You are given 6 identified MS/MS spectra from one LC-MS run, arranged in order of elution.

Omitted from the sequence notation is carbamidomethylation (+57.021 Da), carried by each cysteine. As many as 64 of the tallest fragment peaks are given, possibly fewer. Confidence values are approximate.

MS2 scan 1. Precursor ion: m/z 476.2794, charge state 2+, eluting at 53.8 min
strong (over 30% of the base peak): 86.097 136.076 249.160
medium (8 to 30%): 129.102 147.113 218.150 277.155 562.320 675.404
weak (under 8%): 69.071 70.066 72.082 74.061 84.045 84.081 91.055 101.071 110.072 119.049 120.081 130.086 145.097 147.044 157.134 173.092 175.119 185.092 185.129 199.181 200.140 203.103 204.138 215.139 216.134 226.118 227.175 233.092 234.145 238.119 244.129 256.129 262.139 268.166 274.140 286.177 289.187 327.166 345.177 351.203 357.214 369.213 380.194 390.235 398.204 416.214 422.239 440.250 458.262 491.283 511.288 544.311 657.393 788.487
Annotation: 147.113 = y1, 218.150 = y2, 289.187 = y3, 491.283 = y5, 675.404 = y7, 788.487 = y8, 277.155 = b2, 390.235 = b3, 562.320 = b5, 129.102 = y1-H2O, 130.086 = y1-NH3, 200.140 = y2-H2O, 657.393 = y7-H2O, 544.311 = b5-H2O, 249.160 = a2, 145.097 = internal AT-CO, 157.134 = internal IA-CO, 173.092 = internal AT, 185.092 = internal TT-H2O, 185.129 = internal IA, 199.181 = internal LI-CO, 203.103 = internal TT, 226.118 = internal TAA-H2O, 227.175 = internal LI, 244.129 = internal TAA, 256.129 = internal ATT-H2O, 268.166 = internal IAT-H2O, 274.140 = internal ATT, 286.177 = internal IAT, 345.177 = internal ATTA, 74.061 = Imm-T, 84.081 = Imm-K-NH3, 86.097 = Imm-L/I, 136.076 = Imm-Y
Candidate peptides:
1) YLIATTAAK | almost certain, 99%
Modifications: none
Elemental formula: C44H74N10O13
Bonds covered: 8 of 8
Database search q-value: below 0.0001
Residues whose order the peaks leave open: none

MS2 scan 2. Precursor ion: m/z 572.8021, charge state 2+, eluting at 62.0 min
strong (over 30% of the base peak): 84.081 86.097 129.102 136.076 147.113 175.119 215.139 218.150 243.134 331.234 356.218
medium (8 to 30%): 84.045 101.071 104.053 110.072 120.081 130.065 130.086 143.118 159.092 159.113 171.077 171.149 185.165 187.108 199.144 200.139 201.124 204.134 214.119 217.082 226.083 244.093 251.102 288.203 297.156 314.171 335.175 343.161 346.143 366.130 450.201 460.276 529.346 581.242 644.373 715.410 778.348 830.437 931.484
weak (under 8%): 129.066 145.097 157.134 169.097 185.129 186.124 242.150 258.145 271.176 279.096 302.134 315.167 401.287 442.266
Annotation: 175.119 = y1, 288.203 = y2, 401.287 = y3, 529.346 = y4, 644.373 = y5, 715.410 = y6, 830.437 = y7, 931.484 = y8, 214.119 = b3, 315.167 = b4, 271.176 = y2-NH3, 297.156 = b4-H2O, 186.124 = a3, 258.145 = internal GVT, 84.045 = Imm-Q-NH3, 86.097 = Imm-L/I, 101.071 = Imm-Q
Candidate peptides:
1) GGVTDADQLIR | almost certain, 99%
Modifications: none
Elemental formula: C47H81N15O18
Bonds covered: 8 of 10
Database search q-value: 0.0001
Residues whose order the peaks leave open: G1-V3

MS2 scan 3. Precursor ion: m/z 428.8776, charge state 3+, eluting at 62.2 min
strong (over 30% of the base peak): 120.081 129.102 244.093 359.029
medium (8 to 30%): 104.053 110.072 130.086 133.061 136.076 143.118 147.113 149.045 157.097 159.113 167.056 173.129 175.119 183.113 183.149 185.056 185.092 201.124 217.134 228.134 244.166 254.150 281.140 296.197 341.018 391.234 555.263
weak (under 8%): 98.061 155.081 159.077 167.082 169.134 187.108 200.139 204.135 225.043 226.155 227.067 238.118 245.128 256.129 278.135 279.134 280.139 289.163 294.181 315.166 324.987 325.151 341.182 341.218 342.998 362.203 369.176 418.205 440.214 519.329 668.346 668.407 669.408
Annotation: 175.119 = y1, 289.163 = y2, 418.205 = y3, 555.263 = y4, 278.135 = y4++, 668.346 = y5, 110.072 = Imm-H
Candidate peptides:
1) DDLSSVLHENR | highly likely, 90%
Modifications: none
Elemental formula: C52H85N17O21
Bonds covered: 5 of 10
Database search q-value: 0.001
Residues whose order the peaks leave open: D1-V6

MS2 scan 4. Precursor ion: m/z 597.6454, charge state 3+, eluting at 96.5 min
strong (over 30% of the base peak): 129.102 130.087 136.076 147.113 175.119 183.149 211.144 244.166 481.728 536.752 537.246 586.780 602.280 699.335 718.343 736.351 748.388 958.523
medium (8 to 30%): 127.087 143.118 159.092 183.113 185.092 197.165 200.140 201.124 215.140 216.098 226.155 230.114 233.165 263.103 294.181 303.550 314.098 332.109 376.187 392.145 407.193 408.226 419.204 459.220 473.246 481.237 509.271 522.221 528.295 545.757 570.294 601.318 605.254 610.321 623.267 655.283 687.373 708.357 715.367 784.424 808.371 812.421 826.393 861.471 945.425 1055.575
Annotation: 147.113 = y1, 244.166 = y2, 601.318 = y5, 748.388 = y6, 861.471 = y7, 958.523 = y8, 1055.575 = y9, 528.295 = y9++, 407.193 = b3, 522.221 = b4, 623.267 = b5, 736.351 = b6, 129.102 = y1-H2O, 130.087 = y1-NH3, 226.155 = y2-H2O, 605.254 = b5-H2O, 718.343 = b6-H2O, 708.357 = a6, 314.098 = internal DDT-H2O, 332.109 = internal DDT, 376.187 = internal LFD, 392.145 = internal FDE, 570.294 = internal PPLFD, 602.280 = internal PLFDE, 699.335 = internal PPLFDE, 715.367 = internal PLFDEL, 136.076 = Imm-Y
Candidate peptides:
1) KYDDTLPPLFDELPK | almost certain, 99%
Modifications: none
Elemental formula: C84H127N17O26
Bonds covered: 10 of 14
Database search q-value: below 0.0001
Residues whose order the peaks leave open: K1-D3, D11-L13
Another precursor seems to contribute: QGIHPEYHQVIFLDTTTNFK (4+, m/z 597.80): 294.181 = y2, 408.226 = y3, 509.271 = y4, 610.321 = y5, 826.393 = y7

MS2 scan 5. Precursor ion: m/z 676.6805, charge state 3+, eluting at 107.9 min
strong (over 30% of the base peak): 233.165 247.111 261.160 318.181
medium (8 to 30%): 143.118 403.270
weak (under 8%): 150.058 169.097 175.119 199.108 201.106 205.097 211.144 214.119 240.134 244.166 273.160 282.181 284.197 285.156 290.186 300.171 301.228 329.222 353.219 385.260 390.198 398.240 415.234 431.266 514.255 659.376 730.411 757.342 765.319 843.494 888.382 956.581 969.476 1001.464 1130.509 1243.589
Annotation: 175.119 = y1, 514.255 = y4, 757.342 = y6, 888.382 = y7, 1001.464 = y8, 1130.509 = y9, 1243.589 = y10, 240.134 = b2-H2O
Candidate peptides:
1) EKDVLTVLEIMNEMAHR | highly likely, 90%
Modifications: none
Elemental formula: C86H146N24O28S2
Bonds covered: 7 of 16
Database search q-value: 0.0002
Residues whose order the peaks leave open: E1-V7, N12-E13, M14-H16
Another precursor seems to contribute: AAAALILAGLVADGK (2+, m/z 677.41): 214.119 = b3, 285.156 = b4, 390.198 = y4, 398.240 = b5, 659.376 = y7, 730.411 = y8, 843.494 = y9, 956.581 = y10

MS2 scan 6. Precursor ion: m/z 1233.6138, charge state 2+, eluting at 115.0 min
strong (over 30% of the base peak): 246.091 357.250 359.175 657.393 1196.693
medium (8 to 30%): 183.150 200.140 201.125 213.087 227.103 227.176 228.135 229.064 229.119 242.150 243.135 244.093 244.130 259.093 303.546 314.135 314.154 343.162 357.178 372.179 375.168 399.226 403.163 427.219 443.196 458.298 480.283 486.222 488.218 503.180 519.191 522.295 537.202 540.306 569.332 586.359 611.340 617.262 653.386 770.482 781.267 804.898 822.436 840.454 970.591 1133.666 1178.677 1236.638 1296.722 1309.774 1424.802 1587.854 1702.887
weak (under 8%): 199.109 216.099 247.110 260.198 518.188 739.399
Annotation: 260.198 = y2, 357.250 = y3, 458.298 = y4, 586.359 = y5, 657.393 = y6, 770.482 = y7, 970.591 = y9, 1196.693 = y11, 1309.774 = y12, 1424.802 = y13, 1587.854 = y14, 1702.887 = y15, 246.091 = b2, 359.175 = b3, 488.218 = b4, 617.262 = b5, 569.332 = y5-NH3, 1178.677 = y11-H2O, 229.064 = b2-NH3, 199.109 = internal TP, 200.140 = internal NI-CO, 201.125 = internal SL, 227.103 = internal PE, 227.176 = internal LI, 228.135 = internal NI, 229.119 = internal DL, 243.135 = internal IE, 259.093 = internal EE, 314.135 = internal PES, 357.178 = internal NIE, 372.179 = internal IEE, 427.219 = internal LPES, 486.222 = internal NIEE, 540.306 = internal PESLI, 611.340 = internal PESLIA
Candidate peptides:
1) MNIEEFDYDLPESLIAQTPLK | almost certain, 99%
Modifications: none
Elemental formula: C111H172N24O37S
Bonds covered: 16 of 20
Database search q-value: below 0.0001
Residues whose order the peaks leave open: M1-N2, P11-E12, S13-L14, L20-K21

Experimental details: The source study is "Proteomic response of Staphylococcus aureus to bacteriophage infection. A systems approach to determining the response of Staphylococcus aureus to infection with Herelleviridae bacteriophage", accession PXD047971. The sample analysed here came from Staphylococcus aureus. Sample conditions: strain: SA191REV (sequence type 239); material: cells; medium: LB. Proteolytic enzyme: trypsin. Instrument: Q Exactive HF.